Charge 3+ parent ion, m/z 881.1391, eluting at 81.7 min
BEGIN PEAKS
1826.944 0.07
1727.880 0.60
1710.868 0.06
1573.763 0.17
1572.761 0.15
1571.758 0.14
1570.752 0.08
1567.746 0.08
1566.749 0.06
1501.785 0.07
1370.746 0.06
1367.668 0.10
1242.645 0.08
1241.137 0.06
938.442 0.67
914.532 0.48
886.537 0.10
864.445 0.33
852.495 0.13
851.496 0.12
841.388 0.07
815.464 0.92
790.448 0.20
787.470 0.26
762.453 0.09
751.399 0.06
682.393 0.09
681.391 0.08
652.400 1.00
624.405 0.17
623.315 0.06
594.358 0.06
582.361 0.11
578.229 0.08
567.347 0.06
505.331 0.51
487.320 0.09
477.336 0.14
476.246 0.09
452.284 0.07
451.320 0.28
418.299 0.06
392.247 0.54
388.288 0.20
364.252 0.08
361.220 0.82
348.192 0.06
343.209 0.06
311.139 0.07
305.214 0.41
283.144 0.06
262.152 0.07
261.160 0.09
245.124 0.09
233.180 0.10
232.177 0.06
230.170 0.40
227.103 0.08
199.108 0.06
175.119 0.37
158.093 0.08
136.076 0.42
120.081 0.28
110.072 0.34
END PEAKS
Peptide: [TMTpro]-SIFYVPEMK[TMTpro]PSMFDVSR
Chance of being right: 99%
Calculated monoisotopic mass: 2640.3941 Da
Error: +0.5 ppm
Backbone bonds with an ion: 14 of 16
From protein: Heat shock protein 75 kDa, mitochondrial (Trap1, Q9CQN1)
Location: 343-359
Observed mass: 2640.395 Da
Ions assigned: {"175.119": "y1", "262.152": "y2", "361.220": "y3", "476.246": "y4", "623.315": "y5", "841.388": "y7", "938.442": "y8", "1370.746": "y9", "1501.785": "y10", "751.399": "y10²⁺", "1727.880": "y12", "864.445": "y12²⁺", "1826.944": "y13", "392.247": "b1", "505.331": "b2", "652.400": "b3", "815.464": "b4", "914.532": "b5", "852.495": "b9²⁺", "158.093": "y1-NH3", "245.124": "y2-NH3", "343.209": "y3-H2O", "1710.868": "y12-NH3", "487.320": "b2-H2O", "364.252": "a1", "477.336": "a2", "624.405": "a3", "787.470": "a4", "886.537": "a5", "199.108": "int. PE-CO", "227.103": "int. PE", "261.160": "int. IF", "283.144": "int. FY-CO", "311.139": "int. FY", "578.229": "int. PSMFD", "790.448": "int. PEMK[TMTpro]", "120.081": "F immonium", "136.076": "Y immonium", "305.214": "whole tag"}

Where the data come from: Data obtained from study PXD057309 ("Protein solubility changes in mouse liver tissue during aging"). The sample was obtained from Mus musculus. The sample: run type: fraction series; material: liver; fraction: 15. The digest was prepared with trypsin. Fragmentation by HCD; spectra measured on Orbitrap Exploris 480.